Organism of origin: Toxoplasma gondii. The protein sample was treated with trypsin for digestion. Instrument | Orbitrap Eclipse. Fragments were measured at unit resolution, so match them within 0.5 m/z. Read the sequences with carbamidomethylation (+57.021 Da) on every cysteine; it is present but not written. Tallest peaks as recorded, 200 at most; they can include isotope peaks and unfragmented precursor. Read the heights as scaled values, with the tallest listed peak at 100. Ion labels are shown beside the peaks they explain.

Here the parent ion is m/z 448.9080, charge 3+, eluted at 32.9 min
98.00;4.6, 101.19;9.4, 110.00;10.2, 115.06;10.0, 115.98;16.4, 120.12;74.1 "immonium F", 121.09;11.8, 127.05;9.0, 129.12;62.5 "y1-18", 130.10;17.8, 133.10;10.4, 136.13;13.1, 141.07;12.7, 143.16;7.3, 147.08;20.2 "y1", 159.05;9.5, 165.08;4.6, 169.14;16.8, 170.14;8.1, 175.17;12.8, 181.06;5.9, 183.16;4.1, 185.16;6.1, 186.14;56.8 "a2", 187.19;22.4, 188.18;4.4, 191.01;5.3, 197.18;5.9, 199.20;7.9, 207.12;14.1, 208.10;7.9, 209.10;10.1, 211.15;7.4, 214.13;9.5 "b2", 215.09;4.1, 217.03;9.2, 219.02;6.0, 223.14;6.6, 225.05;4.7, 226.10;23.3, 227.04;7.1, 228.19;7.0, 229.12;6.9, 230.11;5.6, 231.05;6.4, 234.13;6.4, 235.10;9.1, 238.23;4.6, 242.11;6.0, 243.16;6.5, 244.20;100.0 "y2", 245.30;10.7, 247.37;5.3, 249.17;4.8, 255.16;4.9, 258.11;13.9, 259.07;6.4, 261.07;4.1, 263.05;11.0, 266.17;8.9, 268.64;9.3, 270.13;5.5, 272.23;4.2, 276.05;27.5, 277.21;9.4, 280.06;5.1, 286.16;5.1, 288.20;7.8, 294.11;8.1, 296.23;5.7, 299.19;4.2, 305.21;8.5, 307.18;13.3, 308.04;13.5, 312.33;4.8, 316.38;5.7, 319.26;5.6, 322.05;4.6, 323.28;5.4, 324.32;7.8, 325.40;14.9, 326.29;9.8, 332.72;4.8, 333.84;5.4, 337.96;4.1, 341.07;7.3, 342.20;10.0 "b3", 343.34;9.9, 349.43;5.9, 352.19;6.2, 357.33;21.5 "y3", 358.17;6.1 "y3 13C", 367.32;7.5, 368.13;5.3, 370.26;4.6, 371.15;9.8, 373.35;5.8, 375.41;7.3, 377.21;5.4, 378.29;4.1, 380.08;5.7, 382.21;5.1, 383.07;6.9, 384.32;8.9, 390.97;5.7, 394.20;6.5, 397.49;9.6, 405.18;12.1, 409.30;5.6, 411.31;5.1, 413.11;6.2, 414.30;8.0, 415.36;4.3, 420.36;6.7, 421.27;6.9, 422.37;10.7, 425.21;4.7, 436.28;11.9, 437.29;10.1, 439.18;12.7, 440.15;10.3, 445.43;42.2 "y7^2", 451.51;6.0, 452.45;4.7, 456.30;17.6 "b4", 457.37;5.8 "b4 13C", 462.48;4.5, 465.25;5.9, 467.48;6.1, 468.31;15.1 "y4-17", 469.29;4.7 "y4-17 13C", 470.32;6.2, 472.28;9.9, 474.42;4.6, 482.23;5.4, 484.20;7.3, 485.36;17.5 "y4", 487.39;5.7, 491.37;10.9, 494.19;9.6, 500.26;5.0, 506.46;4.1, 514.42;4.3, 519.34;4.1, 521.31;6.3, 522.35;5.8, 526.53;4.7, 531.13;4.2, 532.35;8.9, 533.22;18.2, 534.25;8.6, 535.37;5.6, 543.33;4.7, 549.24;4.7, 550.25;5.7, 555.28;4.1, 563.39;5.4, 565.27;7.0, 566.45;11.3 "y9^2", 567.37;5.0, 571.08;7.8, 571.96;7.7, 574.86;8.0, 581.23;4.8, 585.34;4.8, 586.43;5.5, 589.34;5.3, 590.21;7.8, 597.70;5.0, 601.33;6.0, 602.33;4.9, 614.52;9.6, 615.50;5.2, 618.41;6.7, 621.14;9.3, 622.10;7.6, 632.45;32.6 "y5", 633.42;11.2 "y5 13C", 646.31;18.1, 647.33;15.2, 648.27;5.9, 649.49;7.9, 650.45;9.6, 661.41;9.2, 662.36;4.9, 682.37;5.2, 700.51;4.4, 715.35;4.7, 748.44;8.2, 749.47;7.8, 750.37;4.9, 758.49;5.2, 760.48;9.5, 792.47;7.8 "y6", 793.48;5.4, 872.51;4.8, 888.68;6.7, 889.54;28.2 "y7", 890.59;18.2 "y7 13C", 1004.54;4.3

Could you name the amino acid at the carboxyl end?
K = lysine.

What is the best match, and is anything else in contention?
NVKNPCFQIPK 0.99

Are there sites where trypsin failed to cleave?
1 missed: after K3.

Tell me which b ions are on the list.
b2, b3 and b4.